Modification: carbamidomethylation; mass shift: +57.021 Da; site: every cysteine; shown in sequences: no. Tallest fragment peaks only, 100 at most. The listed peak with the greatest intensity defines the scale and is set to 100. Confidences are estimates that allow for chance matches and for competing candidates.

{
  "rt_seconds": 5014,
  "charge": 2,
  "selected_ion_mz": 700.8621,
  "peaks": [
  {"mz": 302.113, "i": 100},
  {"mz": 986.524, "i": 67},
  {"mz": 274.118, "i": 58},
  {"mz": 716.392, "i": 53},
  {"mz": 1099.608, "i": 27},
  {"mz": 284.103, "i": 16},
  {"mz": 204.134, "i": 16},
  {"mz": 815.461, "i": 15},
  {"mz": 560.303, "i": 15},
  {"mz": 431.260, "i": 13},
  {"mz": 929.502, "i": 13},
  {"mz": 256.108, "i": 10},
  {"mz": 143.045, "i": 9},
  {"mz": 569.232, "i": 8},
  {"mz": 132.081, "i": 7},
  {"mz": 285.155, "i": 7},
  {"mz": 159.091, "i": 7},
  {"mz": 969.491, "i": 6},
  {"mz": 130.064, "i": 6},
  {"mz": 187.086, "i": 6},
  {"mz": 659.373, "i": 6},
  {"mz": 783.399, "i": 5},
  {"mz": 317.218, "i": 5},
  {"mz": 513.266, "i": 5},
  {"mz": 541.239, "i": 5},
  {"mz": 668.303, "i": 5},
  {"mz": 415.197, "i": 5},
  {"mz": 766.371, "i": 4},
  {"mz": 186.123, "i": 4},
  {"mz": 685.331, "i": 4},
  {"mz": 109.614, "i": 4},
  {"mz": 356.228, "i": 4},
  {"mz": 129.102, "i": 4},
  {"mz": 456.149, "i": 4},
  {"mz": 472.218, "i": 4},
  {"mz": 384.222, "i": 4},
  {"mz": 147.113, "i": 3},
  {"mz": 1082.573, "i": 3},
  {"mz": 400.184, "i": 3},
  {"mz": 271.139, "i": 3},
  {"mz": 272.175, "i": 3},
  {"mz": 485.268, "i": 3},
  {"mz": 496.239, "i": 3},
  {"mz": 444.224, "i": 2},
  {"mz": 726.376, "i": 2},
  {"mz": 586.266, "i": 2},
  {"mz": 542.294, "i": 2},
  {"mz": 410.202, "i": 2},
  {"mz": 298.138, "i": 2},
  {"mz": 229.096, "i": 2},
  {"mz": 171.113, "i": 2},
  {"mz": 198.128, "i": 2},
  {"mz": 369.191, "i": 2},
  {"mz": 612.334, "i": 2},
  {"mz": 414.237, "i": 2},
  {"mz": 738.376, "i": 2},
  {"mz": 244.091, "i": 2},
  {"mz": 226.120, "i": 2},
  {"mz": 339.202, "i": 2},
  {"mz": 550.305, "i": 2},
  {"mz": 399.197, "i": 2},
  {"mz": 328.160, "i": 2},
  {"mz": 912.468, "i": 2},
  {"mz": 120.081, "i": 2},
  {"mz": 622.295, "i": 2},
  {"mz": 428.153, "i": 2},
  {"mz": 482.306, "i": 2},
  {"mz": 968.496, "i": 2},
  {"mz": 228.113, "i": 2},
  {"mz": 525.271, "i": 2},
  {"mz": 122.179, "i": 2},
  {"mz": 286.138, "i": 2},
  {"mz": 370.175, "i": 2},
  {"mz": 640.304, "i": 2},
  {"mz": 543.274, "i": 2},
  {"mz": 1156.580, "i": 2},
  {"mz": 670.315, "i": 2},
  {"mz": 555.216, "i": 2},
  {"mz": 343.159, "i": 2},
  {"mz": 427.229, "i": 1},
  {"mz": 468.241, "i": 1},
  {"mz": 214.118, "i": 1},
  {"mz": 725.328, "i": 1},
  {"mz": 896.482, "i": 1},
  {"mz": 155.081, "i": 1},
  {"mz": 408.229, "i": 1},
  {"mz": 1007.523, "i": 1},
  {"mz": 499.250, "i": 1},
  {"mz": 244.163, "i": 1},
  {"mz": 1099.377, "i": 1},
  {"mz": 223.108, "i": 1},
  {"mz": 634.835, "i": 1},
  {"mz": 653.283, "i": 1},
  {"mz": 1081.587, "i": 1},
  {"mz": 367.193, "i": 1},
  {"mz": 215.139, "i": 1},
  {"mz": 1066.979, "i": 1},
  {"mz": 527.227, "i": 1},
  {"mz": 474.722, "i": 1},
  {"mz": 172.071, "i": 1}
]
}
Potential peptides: {"N[+0.9840]WIGNVGVENIGK": "98%"}
Modified residues: deamidation on N1
Theoretical neutral mass: 1399.7096 Da
Share of listed intensity explained: 78%
Cleavages seen: 11 of 12
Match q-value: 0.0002
Fragment annotation:
129.102 y_1-H2O
147.113 y_1
159.091 immonium W
171.113 int. IG
172.071 int. GN
186.123 y_2-H2O
204.134 y_2
214.118 int. NV
244.091 int. EN
271.139 int. GNV
274.118 a_2
284.103 b_2-H2O
285.155 int. IGN
286.138 int. GVE
302.113 b_2
317.218 y_3
328.160 int. GNVG
343.159 int. VEN
384.222 int. IGNV
400.184 int. GVEN
414.237 y_4-NH3
415.197 b_3
431.260 y_4
444.224 a_4
472.218 b_4
542.294 y_5-H2O
543.274 y_5-NH3
550.305 y_11^2
560.303 y_5
569.232 b_5-NH3
586.266 b_5
634.835 y_12-NH3^2
659.373 y_6
668.303 b_6-NH3
685.331 b_6
716.392 y_7
725.328 b_7-NH3
815.461 y_8
912.468 y_9-NH3
929.502 y_9
969.491 y_10-NH3
986.524 y_10
1082.573 y_11-NH3
1099.608 y_11

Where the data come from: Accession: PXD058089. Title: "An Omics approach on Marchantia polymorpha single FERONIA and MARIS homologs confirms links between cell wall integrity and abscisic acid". The sample comes from Marchantia polymorpha. Conditions of this sample: run type: fraction series; material: thallus with rhizoids; pooled conditions: Tak-1, Tak-2, Mpfer-1, Mpmri-1; extract: strong cation exchange fractionation; fraction: SCX fraction 5. Digestion: trypsin. These are HCD spectra acquired on Q Exactive Plus.